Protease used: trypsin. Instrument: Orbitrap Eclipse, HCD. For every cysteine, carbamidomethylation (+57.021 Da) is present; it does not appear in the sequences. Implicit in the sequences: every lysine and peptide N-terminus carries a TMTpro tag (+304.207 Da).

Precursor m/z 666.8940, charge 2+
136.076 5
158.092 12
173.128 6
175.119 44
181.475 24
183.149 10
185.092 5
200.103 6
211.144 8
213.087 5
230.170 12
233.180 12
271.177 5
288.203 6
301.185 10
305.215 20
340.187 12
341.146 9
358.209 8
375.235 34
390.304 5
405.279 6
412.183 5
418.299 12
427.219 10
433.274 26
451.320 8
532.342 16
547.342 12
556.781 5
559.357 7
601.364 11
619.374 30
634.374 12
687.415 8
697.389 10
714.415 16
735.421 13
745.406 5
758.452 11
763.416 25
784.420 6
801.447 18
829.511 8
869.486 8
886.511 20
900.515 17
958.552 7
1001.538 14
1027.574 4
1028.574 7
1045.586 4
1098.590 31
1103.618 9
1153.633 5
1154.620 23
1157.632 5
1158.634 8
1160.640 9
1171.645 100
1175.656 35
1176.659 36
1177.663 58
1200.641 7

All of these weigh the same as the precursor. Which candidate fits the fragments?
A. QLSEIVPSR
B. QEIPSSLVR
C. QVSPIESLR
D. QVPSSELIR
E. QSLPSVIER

(C)

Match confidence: 0.99
Assigned peaks: y1-NH3 (158.092) | y1 (175.119) | y2-NH3 (271.177) | y2 (288.203) | whole tag (305.215) | int PIE (340.187) | y3-NH3 (358.209) | y3 (375.235) | a1 (405.279) | int SPIE (427.219) | b1 (433.274) | b2 (532.342) | b3-H2O (601.364) | b3 (619.374) | y6-NH3 (697.389) | y6 (714.415) | y7-NH3 (784.420) | y7 (801.447) | b5 (829.511) | y8 (900.515) | b6 (958.552) | b7-H2O (1027.574) | b7 (1045.586)
Looks chimeric with: LESEHPDQAQAILSR, 3+, precursor 666.69. Ions: b2 (547.342) | y5 (559.357) | b3 (634.374) | y6 (687.415) | y7 (758.452) | b4 (763.416) | y8 (886.511) | y9 (1001.538) | y10 (1098.590)